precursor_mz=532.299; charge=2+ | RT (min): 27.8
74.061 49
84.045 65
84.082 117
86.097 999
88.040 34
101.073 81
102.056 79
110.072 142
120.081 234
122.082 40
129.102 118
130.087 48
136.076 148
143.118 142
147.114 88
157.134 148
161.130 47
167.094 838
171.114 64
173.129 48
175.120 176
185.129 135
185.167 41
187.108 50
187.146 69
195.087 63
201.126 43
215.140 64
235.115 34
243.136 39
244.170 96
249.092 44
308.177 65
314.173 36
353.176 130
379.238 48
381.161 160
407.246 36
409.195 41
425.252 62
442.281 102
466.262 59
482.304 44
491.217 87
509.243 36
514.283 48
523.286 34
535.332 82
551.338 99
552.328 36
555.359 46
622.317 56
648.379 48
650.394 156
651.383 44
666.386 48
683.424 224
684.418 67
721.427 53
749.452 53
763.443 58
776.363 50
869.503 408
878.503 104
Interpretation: H(cam)WQIPLGR
Estimated probability: 0.70
Other candidates: (cam)-HWQIPLGR, 0.20
Localization is not certain.
Protein's organism: Homo sapiens
Annotated peaks (best match): 84.05 -> imm. Q-17; 86.10 -> imm. L/I; 101.07 -> imm. Q; 110.07 -> imm. H; 143.12 -> internal LG-28; 167.09 -> a1; 171.11 -> internal LG; 175.12 -> y1; 353.18 -> a2; 381.16 -> b2; 425.25 -> y4-17; 442.28 -> y4; 491.22 -> b3-18; 523.29 -> precursor-18^2; 555.36 -> y5; 622.32 -> b4; 666.39 -> y6-17; 683.42 -> y6; 869.50 -> y7

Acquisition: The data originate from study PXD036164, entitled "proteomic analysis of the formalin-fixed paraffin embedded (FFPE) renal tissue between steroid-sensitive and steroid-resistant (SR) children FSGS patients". The sample material stems from Homo sapiens. Recorded for this sample: material: kidney biopsy, formalin-fixed paraffin-embedded; clinical group: focal segmental glomerulosclerosis (children). For digestion, trypsin was used. The fragmentation method was HCD, and the measurements were made on Q Exactive HF.